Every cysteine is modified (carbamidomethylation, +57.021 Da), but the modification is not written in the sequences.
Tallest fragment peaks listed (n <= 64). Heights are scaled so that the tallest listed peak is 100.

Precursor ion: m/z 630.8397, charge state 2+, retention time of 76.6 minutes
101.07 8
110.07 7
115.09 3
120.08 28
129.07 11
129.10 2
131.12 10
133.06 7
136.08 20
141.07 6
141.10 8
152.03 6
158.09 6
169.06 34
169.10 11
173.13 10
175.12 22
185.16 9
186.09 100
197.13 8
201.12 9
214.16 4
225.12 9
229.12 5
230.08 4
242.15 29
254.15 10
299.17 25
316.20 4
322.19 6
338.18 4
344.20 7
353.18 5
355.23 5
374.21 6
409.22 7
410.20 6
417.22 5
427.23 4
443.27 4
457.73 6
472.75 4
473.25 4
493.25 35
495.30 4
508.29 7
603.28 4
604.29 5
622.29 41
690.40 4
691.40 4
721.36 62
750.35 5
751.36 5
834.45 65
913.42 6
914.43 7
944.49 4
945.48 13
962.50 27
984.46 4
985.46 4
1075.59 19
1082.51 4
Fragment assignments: y1 (175.12); y2 (322.19); y4 (493.25); y5 (622.29); y6 (721.36); y7 (834.45); y8 (962.50); y9 (1075.59); b2 (186.09); b3 (299.17); b4 (427.23); y5-H2O (604.29); y8-H2O (944.49); y8-NH3 (945.48); y8-H2O^2+ (472.75); b2-NH3 (169.06); b4-H2O (409.22); b4-NH3 (410.20); a2 (158.09); int VE-CO (201.12); int QL-CO (214.16); int VE (229.12); int QL (242.15); int LQL (355.23); Q immonium (101.07); F immonium (120.08)
Peptide call: GQLQLVEGNFR
Match probability: 0.99
Error: +2.1 ppm | Explained intensity: 70% | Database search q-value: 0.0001 | Protein's organism: Homo sapiens | Measured neutral mass: 1259.665 Da | Order not fixed by the main ion series: G1-Q2, G8-N9

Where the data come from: The sample material stems from Homo sapiens. Label-free quantitative proteomics of microvessels isolated from human brain samples to measure drug-metabolizing enzymes, transporters and other proteins for use in physiologically based pharmacokinetic models. The samples are individual donor brains. Recorded for this sample: material: brain microvessels; extract: tryptic peptides (FASP). Proteolytic enzyme: trypsin. Peptides were fragmented with HCD and the spectra were recorded on Q Exactive HF.